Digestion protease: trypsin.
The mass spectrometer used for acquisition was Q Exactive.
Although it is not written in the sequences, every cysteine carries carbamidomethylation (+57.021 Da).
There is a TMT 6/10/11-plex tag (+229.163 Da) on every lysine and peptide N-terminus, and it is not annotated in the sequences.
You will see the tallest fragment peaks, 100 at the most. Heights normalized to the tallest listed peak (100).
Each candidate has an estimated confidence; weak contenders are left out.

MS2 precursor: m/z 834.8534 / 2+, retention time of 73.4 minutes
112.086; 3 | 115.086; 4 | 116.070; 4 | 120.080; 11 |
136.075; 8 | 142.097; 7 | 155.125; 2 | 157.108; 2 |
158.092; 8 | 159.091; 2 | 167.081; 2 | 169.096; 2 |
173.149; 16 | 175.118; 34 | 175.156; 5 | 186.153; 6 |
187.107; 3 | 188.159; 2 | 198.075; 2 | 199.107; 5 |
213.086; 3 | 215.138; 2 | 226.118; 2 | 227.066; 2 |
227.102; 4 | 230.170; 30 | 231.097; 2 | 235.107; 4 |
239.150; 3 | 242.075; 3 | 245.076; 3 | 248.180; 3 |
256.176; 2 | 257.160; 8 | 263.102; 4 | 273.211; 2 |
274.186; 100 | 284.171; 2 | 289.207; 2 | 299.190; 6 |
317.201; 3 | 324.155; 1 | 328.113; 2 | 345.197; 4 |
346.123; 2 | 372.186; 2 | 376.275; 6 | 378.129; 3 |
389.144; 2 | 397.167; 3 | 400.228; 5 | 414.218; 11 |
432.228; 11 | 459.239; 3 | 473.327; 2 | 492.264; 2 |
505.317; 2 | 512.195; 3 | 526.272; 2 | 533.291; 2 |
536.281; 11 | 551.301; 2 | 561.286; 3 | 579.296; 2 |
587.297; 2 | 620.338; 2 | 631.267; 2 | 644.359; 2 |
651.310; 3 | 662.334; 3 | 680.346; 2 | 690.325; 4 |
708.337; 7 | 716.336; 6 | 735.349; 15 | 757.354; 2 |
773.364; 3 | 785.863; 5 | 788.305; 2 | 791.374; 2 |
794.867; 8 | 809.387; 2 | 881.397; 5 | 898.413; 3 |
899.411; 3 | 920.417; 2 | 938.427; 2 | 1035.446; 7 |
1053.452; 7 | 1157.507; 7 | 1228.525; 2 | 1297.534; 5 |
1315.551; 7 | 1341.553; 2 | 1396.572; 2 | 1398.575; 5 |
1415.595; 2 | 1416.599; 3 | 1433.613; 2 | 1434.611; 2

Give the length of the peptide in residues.
Its length is 11 residues.

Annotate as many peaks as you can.
112.09 -> Imm-R-NH3; 120.08 -> Imm-F; 157.11 -> y1-H2O; 158.09 -> y1-NH3; 175.12 -> y1; 213.09 -> internal-ET-H2O; 227.07 -> internal-ED-H2O; 230.17 -> whole tag; 231.10 -> internal-ET; 235.11 -> internal-DF-CO; 245.08 -> internal-ED; 256.18 -> y2-H2O; 257.16 -> y2-NH3; 263.10 -> internal-DF; 274.19 -> y2; 328.11 -> internal-TED-H2O; 346.12 -> internal-TED; 372.19 -> y3-NH3; 378.13 -> internal-DFD; 397.17 -> b1; 414.22 -> b2-H3PO4; 512.20 -> b2; 536.28 -> y4; 561.29 -> b3-H3PO4; 631.27 -> a3; 651.31 -> y5; 690.33 -> b4-H3PO4; 785.86 -> precursor-H3PO4^2; 788.31 -> b4; 791.37 -> b5-H3PO4; 881.40 -> y7; 920.42 -> b6-H3PO4; 1035.45 -> b7-H3PO4; 1157.51 -> y9; 1297.53 -> b9-H3PO4

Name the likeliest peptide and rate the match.
  S[Phospho]DFETEDFDVR (99%)